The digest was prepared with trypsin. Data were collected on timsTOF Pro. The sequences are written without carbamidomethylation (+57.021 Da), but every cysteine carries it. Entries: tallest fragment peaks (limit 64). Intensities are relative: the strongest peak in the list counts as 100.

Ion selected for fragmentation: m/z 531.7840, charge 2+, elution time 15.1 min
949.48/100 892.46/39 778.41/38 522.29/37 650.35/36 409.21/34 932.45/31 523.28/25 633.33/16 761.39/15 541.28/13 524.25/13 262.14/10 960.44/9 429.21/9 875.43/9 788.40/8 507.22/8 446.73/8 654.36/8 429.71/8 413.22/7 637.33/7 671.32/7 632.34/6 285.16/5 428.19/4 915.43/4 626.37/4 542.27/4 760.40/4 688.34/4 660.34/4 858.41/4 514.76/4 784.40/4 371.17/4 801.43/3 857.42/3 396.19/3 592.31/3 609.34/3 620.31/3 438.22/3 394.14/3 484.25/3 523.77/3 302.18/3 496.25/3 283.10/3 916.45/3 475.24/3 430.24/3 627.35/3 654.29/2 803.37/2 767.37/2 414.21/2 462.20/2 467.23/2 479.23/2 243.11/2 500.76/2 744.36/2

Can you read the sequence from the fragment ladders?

With a charge of 2+, the precursor at m/z 531.7840 amounts to 1061.553 Da as a neutral molecule.

y series, read from the C-terminus, beginning at water plus a proton (19.018):
y2 262.14: +243.12 = possibly D + K, or R + S (order not shown)
y3 409.21: +147.07 = F
y4 522.29: +113.08 = L/I
y5 650.35: +128.06 = Q
y6 778.41: +128.06 = Q
y7 892.46: +114.05 = N
y8 949.48: +57.02 = G
Delta (MH+ - last y): 113.08 = L/I

b series, read from the N-terminus, beginning at a proton (1.007):
b? 285.16: +284.15 = possibly Q + R (order not shown)
b? 413.22: +128.06 = Q
b? 541.28: +128.06 = Q
b? 654.36: +113.08 = L/I
b? 801.43: +147.07 = F
b? 916.45: +115.02 = D
Final b -> MH+ less water: 128.10 = K

The matching peptide is LGNQQLFDK; 1061.551 Da is its calculated mass. Caveat: nothing in these steps tells L from I.

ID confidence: confident, 99%
Fragment ions: y2 = 262.14, y3 = 409.21, y4 = 522.29, y5 = 650.35, y6 = 778.41, y7 = 892.46, y7^2 = 446.73, y8 = 949.48, y8^2 = 475.24, b3 = 285.16, b4 = 413.22, b5 = 541.28, b6 = 654.36, b7 = 801.43, b8 = 916.45, y5-H2O = 632.34, y5-NH3 = 633.33, y6-H2O = 760.40, y6-NH3 = 761.39, y7-NH3 = 875.43, y7-NH3^2 = 438.22, y8-NH3 = 932.45, b4-NH3 = 396.19, b5-NH3 = 524.25, b6-NH3 = 637.33, b7-NH3 = 784.40, a6 = 626.37, NQ internal = 243.11, NQQ internal = 371.17, GNQQ internal = 428.19, NQQL internal = 484.25